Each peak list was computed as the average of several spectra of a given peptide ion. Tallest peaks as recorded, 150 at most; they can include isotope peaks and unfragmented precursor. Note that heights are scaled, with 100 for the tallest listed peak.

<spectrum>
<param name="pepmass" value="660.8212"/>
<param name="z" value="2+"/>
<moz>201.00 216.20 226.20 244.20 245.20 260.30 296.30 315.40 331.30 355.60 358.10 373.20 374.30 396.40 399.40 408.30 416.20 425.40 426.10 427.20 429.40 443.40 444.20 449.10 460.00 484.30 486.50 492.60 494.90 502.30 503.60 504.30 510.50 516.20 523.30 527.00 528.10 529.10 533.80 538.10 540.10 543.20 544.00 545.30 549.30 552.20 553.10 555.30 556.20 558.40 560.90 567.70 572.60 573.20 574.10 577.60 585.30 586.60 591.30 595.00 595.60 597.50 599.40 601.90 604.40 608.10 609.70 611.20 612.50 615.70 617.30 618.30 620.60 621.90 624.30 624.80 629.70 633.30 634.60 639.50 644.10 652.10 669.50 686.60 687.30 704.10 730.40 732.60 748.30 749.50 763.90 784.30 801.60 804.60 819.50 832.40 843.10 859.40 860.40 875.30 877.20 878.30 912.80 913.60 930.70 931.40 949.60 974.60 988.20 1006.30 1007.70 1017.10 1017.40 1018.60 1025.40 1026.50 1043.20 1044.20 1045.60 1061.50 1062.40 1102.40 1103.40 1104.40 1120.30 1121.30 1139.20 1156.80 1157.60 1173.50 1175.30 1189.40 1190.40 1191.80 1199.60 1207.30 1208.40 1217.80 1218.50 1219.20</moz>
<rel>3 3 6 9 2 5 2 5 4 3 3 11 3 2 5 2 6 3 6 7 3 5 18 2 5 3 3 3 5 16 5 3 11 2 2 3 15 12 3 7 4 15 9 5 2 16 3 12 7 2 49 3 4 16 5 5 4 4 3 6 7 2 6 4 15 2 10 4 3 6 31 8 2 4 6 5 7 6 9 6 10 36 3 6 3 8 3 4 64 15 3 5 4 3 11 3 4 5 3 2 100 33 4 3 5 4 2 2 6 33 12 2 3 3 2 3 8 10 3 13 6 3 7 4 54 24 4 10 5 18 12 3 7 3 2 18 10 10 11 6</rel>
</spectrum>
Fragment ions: 201.00 -> b2, 373.20 -> y3, 374.30 -> y3 isotope, 416.20 -> a4, 426.10 -> b4-H2O, 427.20 -> b4-NH3, 444.20 -> b4, 502.30 -> y4, 555.30 -> b5-H2O, 560.90 -> y9 2+, 573.20 -> b5, 574.10 -> b5 isotope, 604.40 -> y10 2+, 617.30 -> y5, 618.30 -> y5 isotope, 652.10 -> prec-H2O 2+, 704.10 -> b6, 730.40 -> y6-H2O, 748.30 -> y6, 859.40 -> y7-H2O, 877.20 -> y7, 878.30 -> y7 isotope, 1006.30 -> y8, 1044.20 -> b9-NH3, 1061.50 -> b9, 1062.40 -> b9 isotope, 1102.40 -> y9-H2O, 1120.30 -> y9, 1121.30 -> y9 isotope, 1207.30 -> y10, 1208.40 -> y10 isotope
Candidates:
* LSNEEMDELLK: confident, 99%
Modified residues: none
Formula: C55H93N13O22S
Theoretical neutral mass: 1319.6279 Da
Taxon: Schizosaccharomyces pombe

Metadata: Taxon: Schizosaccharomyces pombe. How were the ions fragmented? By CID. Fragment masses are of low resolution, good to about 0.5 m/z.